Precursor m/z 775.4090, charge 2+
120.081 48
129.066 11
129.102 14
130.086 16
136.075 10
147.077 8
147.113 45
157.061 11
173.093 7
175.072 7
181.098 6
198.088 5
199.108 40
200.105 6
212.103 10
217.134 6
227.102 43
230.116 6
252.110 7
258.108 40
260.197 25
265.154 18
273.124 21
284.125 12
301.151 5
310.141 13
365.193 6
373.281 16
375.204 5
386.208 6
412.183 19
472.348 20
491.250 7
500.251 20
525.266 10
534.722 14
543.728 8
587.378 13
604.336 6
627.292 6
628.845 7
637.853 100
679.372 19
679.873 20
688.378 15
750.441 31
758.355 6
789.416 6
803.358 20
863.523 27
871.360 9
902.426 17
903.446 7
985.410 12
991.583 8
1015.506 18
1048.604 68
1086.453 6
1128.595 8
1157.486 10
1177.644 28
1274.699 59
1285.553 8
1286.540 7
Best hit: SSTPEGQLYDVLIK, 99%
Elemental formula: C69H112N16O24 | Monoisotopic mass: 1548.8035 Da | Precursor mass error: -0.1 ppm | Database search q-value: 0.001 | Measured neutral mass: 1548.803 Da | Order not fixed by the main ion series: none
Fragment assignments:
120.081 48 ?
129.066 11 ?
129.102 14 y1-H2O
130.086 16 y1-NH3
136.075 10 Imm-Y
147.077 8 a2
147.113 45 y1
157.061 11 b2-H2O
173.093 7 ?
175.072 7 b2
181.098 6 int(TP-H2O)
198.088 5 ?
199.108 40 int(TP)
200.105 6 ?
212.103 10 ?
217.134 6 ?
227.102 43 int(PE)
230.116 6 ?
252.110 7 ?
258.108 40 b3-H2O
260.197 25 y2
265.154 18 ?
273.124 21 ?
284.125 12 int(PEG)
301.151 5 ?
310.141 13 ?
365.193 6 ?
373.281 16 y3
375.204 5 ?
386.208 6 ?
412.183 19 int(PEGQ)
472.348 20 y4
491.250 7 int(LYDV)
500.251 20 ?
525.266 10 int(PEGQL)
534.722 14 ?
543.728 8 ?
587.378 13 y5
604.336 6 ?
627.292 6 ?
628.845 7 y11-H2O++
637.853 100 y11++
679.372 19 y12-H2O++
679.873 20 y12-H2O++ isotope
688.378 15 y12++
750.441 31 y6
758.355 6 ?
789.416 6 ?
803.358 20 ?
863.523 27 y7
871.360 9 ?
902.426 17 ?
903.446 7 ?
985.410 12 ?
991.583 8 y8
1015.506 18 ?
1048.604 68 y9
1086.453 6 ?
1128.595 8 ?
1157.486 10 ?
1177.644 28 y10
1274.699 59 y11
1285.553 8 ?
1286.540 7 ?

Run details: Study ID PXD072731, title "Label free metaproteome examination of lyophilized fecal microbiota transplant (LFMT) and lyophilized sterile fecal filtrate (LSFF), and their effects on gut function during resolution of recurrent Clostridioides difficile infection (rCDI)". Origin (species): Homo sapiens. Products resuspended in water, centrifuged into soluble and insoluble fractions; SDS boiling, bead-beating, FASP trypsin/LysC digestion, C18 cleanup; label-free DDA on Vanquish Neo nanoLC with EASY-Spray C18 column and Orbitrap Exploris 480. The proteins were cleaved with trypsin. Measured on Orbitrap Exploris 480 (HCD).